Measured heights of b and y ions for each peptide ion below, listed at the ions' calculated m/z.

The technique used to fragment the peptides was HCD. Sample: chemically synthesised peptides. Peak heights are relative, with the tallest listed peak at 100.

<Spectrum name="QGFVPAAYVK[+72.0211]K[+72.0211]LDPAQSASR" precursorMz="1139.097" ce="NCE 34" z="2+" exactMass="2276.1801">
<moz>175.119 186.087 333.156 420.220 716.369 831.396 944.480 1144.596 1344.712 1443.780 1845.970</moz>
<I>25 10 36 6 100 9 13 5 13 5 24</I>
<annotation>"y1" "b2" "b3" "y4" "y7" "y8" "y9" "y10" "y11" "y12" "y16"</annotation>
</Spectrum>

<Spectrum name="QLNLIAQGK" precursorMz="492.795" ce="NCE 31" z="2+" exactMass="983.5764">
<moz>147.113 204.134 242.150 315.203 332.193 356.193 403.230 469.277 516.314 629.398 653.398 743.441 781.457 838.478 856.525</moz>
<I>49 43 18 2 32 12 100 2 66 18 2 57 1 5 6</I>
<annotation>"y1" "y2" "b2" "y6++" "y3" "b3" "y4" "b4" "y5" "y6" "b6" "y7" "b7" "b8" "y8"</annotation>
</Spectrum>

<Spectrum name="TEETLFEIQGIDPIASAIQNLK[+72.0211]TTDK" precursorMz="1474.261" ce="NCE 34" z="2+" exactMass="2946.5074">
<moz>147.113 231.098 262.140 360.140 461.188 464.235 574.272 664.351 721.340 777.435 891.478 1019.537 1132.621 1203.658 1290.690 1361.727 1571.864 1686.891</moz>
<I>14 64 26 71 35 68 33 62 26 43 57 77 34 30 28 59 100 27</I>
<annotation>"y1" "b2" "y2" "b3" "b4" "y4" "b5" "y5" "b6" "y6" "y7" "y8" "y9" "y10" "y11" "y12" "y14" "y15"</annotation>
</Spectrum>

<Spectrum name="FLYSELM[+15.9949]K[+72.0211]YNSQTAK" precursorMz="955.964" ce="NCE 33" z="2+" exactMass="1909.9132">
<moz>147.113 218.150 261.160 319.198 424.223 447.256 534.288 648.331 811.394 1011.511 1158.546 1271.630 1487.705</moz>
<I>59 32 100 39 20 20 33 64 98 72 33 26 29</I>
<annotation>"y1" "y2" "b2" "y3" "b3" "y4" "y5" "y6" "y7" "y8" "y9" "y10" "y12"</annotation>
</Spectrum>

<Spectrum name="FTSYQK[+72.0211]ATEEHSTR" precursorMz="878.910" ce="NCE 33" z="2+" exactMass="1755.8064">
<moz>175.119 249.123 276.167 336.155 363.199 430.199 465.717 499.219 500.258 565.775 627.277 629.300 629.805 711.336 741.331 754.852 758.343 805.376 827.393 859.390 930.428 1130.544 1258.602 1421.666 1508.698 1609.745</moz>
<I>11 10 6 6 18 1 1 2 28 4 4 24 3 6 1 9 22 3 3 55 100 80 37 13 18 2</I>
<annotation>"y1" "b2" "y2" "b3" "y3" "y7++" "y8++" "b4" "y4" "y9++" "b5" "y5" "y10++" "y11++" "b12++" "y12++" "y6" "y13++" "b6" "y7" "y8" "y9" "y10" "y11" "y12" "y13"</annotation>
</Spectrum>

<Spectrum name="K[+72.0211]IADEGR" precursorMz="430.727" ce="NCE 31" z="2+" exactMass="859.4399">
<moz>175.119 232.140 274.127 314.207 315.161 330.669 361.183 385.245 476.210 500.271 547.247 629.314 660.331</moz>
<I>26 13 1 11 1 1 26 4 13 2 100 1 26</I>
<annotation>"y1" "y2" "y5++" "b2" "b5++" "y6++" "y3" "b3" "y4" "b4" "y5" "b5" "y6"</annotation>
</Spectrum>

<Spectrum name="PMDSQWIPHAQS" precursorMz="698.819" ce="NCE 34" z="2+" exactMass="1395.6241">
<moz>229.101 234.108 305.146 344.127 431.159 442.204 527.259 539.257 546.750 559.218 582.269 646.298 652.341 745.297 838.421 858.381 955.434 966.479 1053.511 1092.493 1163.530 1168.538 1299.579</moz>
<I>15 3 3 26 8 15 1 100 5 11 2 1 12 19 6 9 2 1 2 2 2 9 5</I>
<annotation>"b2" "y2" "y3" "b3" "b4" "y4" "y9++" "y5" "b9++" "b5" "b10++" "b11++" "y6" "b6" "y7" "b7" "b8" "y8" "y9" "b9" "b10" "y10" "y11"</annotation>
</Spectrum>

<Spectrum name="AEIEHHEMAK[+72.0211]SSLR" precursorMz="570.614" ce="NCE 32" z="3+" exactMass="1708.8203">
<moz>175.119 201.087 231.637 288.203 314.171 331.695 359.169 375.235 423.691 462.267 489.211 524.729 565.785 580.273 624.788 634.314 662.383 698.836 733.420 755.378 819.899 846.374 864.461 977.415 993.503 1130.562</moz>
<I>35 60 2 9 7 4 5 9 8 100 13 13 13 7 2 47 26 33 49 81 32 2 20 10 18 16</I>
<annotation>"y1" "b2" "y4++" "y2" "b3" "y5++" "b6++" "y3" "b7++" "y4" "b8++" "b9++" "y9++" "b5" "b10++" "y10++" "y5" "y11++" "y6" "y12++" "y13++" "b7" "y7" "b8" "y8" "y9"</annotation>
</Spectrum>

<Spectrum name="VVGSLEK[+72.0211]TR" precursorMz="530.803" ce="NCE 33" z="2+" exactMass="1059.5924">
<moz>175.119 199.144 256.166 276.167 343.198 359.708 476.283 605.325 718.409 805.441 862.463 886.488 961.531</moz>
<I>32 15 3 2 1 1 7 14 8 8 100 6 9</I>
<annotation>"y1" "b2" "b3" "y2" "b4" "y5++" "y3" "y4" "y5" "y6" "y7" "b8" "y8"</annotation>
</Spectrum>